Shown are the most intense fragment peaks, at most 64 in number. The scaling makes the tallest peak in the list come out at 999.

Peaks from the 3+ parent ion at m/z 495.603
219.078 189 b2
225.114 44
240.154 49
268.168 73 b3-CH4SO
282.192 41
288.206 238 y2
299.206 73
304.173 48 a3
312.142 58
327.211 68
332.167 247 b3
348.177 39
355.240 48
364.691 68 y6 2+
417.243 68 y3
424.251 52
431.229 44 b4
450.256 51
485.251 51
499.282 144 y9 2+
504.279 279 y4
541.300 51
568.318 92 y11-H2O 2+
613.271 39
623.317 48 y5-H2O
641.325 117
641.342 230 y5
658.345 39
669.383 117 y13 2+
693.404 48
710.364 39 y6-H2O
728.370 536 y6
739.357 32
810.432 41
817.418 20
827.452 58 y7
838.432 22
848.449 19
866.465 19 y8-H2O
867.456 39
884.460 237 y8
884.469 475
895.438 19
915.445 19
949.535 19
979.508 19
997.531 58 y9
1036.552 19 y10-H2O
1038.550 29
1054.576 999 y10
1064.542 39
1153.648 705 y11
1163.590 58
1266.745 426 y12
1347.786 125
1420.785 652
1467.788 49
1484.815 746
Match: M[Oxidation]ALVGLGVSHSELR
Estimated probability: 99%
Alternative assignments: none
Modified residues: oxidation on M1; Calculated mass: 1483.7817 Da; Backbone bonds with an ion: 12 of 13; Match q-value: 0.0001; Neutral mass: 1483.787 Da; Order not fixed by the main ion series: L13-R14

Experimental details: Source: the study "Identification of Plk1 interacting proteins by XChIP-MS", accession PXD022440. Sample species: Xenopus laevis. Conditions of this sample: material: chromatin immunoprecipitate from sperm nuclei replicated in egg extract; extract: formaldehyde cross-linked chromatin immunoprecipitation, in-gel tryptic digest. The sample was digested using trypsin. The instrument was TripleTOF 4600.